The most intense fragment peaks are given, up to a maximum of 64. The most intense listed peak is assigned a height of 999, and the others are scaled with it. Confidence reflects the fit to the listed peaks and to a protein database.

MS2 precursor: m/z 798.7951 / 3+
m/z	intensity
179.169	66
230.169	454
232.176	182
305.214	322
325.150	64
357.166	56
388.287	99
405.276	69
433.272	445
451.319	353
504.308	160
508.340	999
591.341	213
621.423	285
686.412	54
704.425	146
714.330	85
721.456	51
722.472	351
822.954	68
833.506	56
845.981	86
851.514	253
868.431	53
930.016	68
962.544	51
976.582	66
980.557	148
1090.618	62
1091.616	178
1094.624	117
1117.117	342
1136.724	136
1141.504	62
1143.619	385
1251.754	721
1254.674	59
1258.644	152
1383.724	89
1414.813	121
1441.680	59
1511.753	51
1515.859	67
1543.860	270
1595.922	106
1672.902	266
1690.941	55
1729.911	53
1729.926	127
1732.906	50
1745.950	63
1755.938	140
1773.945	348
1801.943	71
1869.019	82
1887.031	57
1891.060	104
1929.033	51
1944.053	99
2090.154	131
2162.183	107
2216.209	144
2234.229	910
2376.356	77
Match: [TMTpro]-QASLK[TMTpro]DYEETIGK[TMTpro], probability 99%
Chemical formula: C88[13C]21H179N19[15N]6O33
Precursor mass error: +0.5 ppm
Explained intensity: 63%
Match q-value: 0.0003
Protein match: Alpha-aminoadipic semialdehyde dehydrogenase (Aldh7a1, Q9DBF1)
Position in protein: 82-94
Protein's organism: Mus musculus
Order not shown by the fragments: none
Marked peaks:
451.319 y1
508.340 y2
621.423 y3
722.472 y4
851.514 y5
980.557 y6
1143.619 y7
1258.644 y8
1690.941 y9
845.981 y9²⁺
1891.060 y11
433.272 b1
504.308 b2
591.341 b3
704.425 b4
1136.724 b5
1251.754 b6
1414.813 b7
1543.860 b8
1672.902 b9
1773.945 b10
1887.031 b11
1944.053 b12
833.506 y5-H2O
962.544 y6-H2O
686.412 b4-H2O
1755.938 b10-H2O
1869.019 b11-H2O
405.276 a1
1515.859 a8
1745.950 a10
305.214 cleaved tag

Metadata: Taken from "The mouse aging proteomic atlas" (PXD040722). The sample was obtained from Mus musculus. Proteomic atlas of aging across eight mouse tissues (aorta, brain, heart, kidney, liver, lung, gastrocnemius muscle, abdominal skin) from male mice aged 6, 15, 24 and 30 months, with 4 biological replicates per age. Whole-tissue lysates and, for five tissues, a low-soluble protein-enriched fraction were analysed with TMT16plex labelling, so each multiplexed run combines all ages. The sample was digested using trypsin. Instrument used: Orbitrap Fusion Lumos.